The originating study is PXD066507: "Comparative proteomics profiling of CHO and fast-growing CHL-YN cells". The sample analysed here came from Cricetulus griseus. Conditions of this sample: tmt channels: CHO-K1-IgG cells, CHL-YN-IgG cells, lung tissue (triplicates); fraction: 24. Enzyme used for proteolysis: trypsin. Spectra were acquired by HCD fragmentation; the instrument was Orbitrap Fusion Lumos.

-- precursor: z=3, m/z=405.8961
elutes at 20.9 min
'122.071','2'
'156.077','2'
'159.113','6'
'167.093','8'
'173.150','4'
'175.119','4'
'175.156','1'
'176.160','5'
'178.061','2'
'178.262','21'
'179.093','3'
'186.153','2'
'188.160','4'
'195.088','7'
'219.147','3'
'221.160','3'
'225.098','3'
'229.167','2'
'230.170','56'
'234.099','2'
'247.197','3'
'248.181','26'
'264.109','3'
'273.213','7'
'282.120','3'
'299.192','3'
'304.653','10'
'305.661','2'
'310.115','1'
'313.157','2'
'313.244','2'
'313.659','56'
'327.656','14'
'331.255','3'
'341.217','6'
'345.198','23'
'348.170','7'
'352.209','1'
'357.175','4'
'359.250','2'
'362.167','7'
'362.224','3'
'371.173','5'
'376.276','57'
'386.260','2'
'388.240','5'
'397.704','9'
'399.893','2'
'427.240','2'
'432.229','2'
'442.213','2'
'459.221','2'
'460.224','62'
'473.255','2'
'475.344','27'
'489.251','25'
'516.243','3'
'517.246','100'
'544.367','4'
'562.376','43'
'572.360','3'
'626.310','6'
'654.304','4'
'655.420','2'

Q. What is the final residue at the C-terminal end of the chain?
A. Lysine, written K.

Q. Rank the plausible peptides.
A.
1. [TMT6plex]-N[Deamidated]DGHSVK[TMT6plex]: very strong

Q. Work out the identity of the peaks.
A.
| m/z | ion |
|---|---|
| 167.09 | internal GH-CO |
| 195.09 | internal GH |
| 225.10 | internal HS |
| 230.17 | intact tag |
| 264.11 | internal GHS-H2O |
| 282.12 | internal GHS |
| 310.12 | internal DGH |
| 327.66 | b4²⁺ |
| 341.22 | y4-H2O²⁺ |
| 345.20 | b1 |
| 359.25 | y1-NH3 |
| 362.17 | b5-H2O²⁺ |
| 371.17 | b5²⁺ |
| 376.28 | y1 |
| 399.89 | precursor-H2O³⁺ |
| 427.24 | y6-H2O²⁺ |
| 432.23 | a2 |
| 442.21 | b2-H2O |
| 460.22 | b2 |
| 475.34 | y2 |
| 489.25 | a3 |
| 517.25 | b3 |
| 544.37 | y3-H2O |
| 562.38 | y3 |
| 626.31 | a4 |
| 654.30 | b4 |

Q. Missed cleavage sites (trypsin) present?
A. Zero missed sites.

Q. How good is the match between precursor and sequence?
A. The calculated m/z comes out at 405.8960, for an error of +0.3 ppm.